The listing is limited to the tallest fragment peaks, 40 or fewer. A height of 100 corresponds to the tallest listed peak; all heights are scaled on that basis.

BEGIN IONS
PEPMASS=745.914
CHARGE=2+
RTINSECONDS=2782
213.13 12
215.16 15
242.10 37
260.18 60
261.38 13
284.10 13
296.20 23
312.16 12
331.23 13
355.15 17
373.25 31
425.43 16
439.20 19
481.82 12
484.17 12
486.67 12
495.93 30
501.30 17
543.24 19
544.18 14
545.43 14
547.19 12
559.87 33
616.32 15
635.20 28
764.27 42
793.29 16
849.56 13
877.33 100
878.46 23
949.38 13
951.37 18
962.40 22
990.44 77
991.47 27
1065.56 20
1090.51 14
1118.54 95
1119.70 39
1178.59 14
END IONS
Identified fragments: y2 +LK = 260.18, y3 +L = 373.25, y4 +Q = 501.30, b5 = 635.20, b6 +E = 764.27, b7 +L = 877.33, b7^2+ = 439.20, b8 +I = 990.44, b8^2+ = 495.93, b9 +Q = 1118.54, b9^2+ = 559.87, b10^2+ +L = 616.32, y2-H2O = 242.10, y3-H2O = 355.15, a9 = 1090.51, b7 isotope = 878.46, b8 isotope = 991.47, b9 isotope = 1119.70
Candidate: AYREDELIQLLK
Probability correct: 99%
Modified residues: none
Formula: C67H111N17O21
Intensity explained: 68%
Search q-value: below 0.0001
Source protein: Putative 2-hydroxyacid dehydrogenase YoaD (yoaD, O34815)
Protein positions: 46-57
Observed mass: 1489.813 Da
Order taken from the database: A1-D5, L11-K12

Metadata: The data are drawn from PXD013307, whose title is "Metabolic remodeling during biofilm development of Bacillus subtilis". The sample originates from Bacillus subtilis subsp. subtilis NCIB 3610 = ATCC 6051 = DSM 10. The sample: strain: NCIB 3610; material: pellicle biofilm cells; time: 28 h. Protein digestion was performed with trypsin. Fragmentation used: HCD. Fragment masses are of low resolution, good to about 0.5 m/z.